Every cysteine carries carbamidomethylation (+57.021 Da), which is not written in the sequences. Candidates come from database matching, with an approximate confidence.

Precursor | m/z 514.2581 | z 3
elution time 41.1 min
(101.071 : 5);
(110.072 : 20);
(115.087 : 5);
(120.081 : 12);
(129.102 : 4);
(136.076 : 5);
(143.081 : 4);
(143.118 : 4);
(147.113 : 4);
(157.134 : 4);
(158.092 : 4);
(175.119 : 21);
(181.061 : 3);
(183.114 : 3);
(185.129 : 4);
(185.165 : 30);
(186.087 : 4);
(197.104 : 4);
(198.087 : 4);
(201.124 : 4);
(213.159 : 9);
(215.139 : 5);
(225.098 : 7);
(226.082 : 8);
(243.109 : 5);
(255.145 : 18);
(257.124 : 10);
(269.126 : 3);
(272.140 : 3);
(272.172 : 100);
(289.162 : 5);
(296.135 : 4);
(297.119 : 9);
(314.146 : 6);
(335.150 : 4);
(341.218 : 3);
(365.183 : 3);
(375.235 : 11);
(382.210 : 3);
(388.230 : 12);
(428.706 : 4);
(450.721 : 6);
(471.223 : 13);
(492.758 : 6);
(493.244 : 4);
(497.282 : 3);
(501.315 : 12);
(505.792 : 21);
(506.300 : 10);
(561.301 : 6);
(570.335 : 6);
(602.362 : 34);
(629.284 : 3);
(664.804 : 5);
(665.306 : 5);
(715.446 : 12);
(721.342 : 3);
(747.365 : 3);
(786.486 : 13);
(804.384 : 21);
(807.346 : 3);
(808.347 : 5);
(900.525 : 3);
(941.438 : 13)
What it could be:
* VLAANMHGADADSLR (0.99)
Formula: C63H105N21O22S
Calculated mass: 1539.7464 Da
Error: +4.0 ppm
From protein: EF-hand domain-containing protein (CHLRE_14g618750v5, A0A2K3CXT1)
Protein positions: 320-334
Neutral mass: 1539.752 Da
Residues the ladder does not order: A4-M6, A9-D10, A11-D12, S13-L14
Fragment annotation:
(101.071 : 5) [none];
(110.072 : 20) [imm(H)];
(115.087 : 5) [none];
(120.081 : 12) [none];
(129.102 : 4) [none];
(136.076 : 5) [none];
(143.081 : 4) [none];
(143.118 : 4) [none];
(147.113 : 4) [none];
(157.134 : 4) [none];
(158.092 : 4) [y1-NH3];
(175.119 : 21) [y1];
(181.061 : 3) [none];
(183.114 : 3) [none];
(185.129 : 4) [none];
(185.165 : 30) [a2];
(186.087 : 4) [none];
(197.104 : 4) [none];
(198.087 : 4) [none];
(201.124 : 4) [none];
(213.159 : 9) [b2];
(215.139 : 5) [none];
(225.098 : 7) [none];
(226.082 : 8) [none];
(243.109 : 5) [none];
(255.145 : 18) [none];
(257.124 : 10) [internal AAN];
(269.126 : 3) [none];
(272.140 : 3) [none];
(272.172 : 100) [none];
(289.162 : 5) [none];
(296.135 : 4) [none];
(297.119 : 9) [none];
(314.146 : 6) [none];
(335.150 : 4) [none];
(341.218 : 3) [none];
(365.183 : 3) [y7-H2O++];
(375.235 : 11) [y3];
(382.210 : 3) [none];
(388.230 : 12) [none];
(428.706 : 4) [none];
(450.721 : 6) [none];
(471.223 : 13) [y9++];
(492.758 : 6) [none];
(493.244 : 4) [none];
(497.282 : 3) [none];
(501.315 : 12) [none];
(505.792 : 21) [none];
(506.300 : 10) [none];
(561.301 : 6) [y5];
(570.335 : 6) [none];
(602.362 : 34) [none];
(629.284 : 3) [y12++];
(664.804 : 5) [y13++];
(665.306 : 5) [y13++ isotope];
(715.446 : 12) [none];
(721.342 : 3) [y14++];
(747.365 : 3) [y7];
(786.486 : 13) [none];
(804.384 : 21) [y8];
(807.346 : 3) [none];
(808.347 : 5) [none];
(900.525 : 3) [none];
(941.438 : 13) [y9]
Likely interfering peptide: QNALTLVNR [z=2] - 243.109 is b2 | 289.162 is y2 | 314.146 is b3 | 388.230 is y3 | 501.315 is y4 | 602.362 is y5 | 715.446 is y6 | 786.486 is y7 | 900.525 is y8

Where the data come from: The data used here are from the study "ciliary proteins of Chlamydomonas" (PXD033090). Biological source: Chlamydomonas reinhardtii. The sample: strain: 21gr (CC-1690, mt+); genotype: wild type; material: cilia. Protease: trypsin. MS/MS on Q Exactive HF, fragmentation by HCD.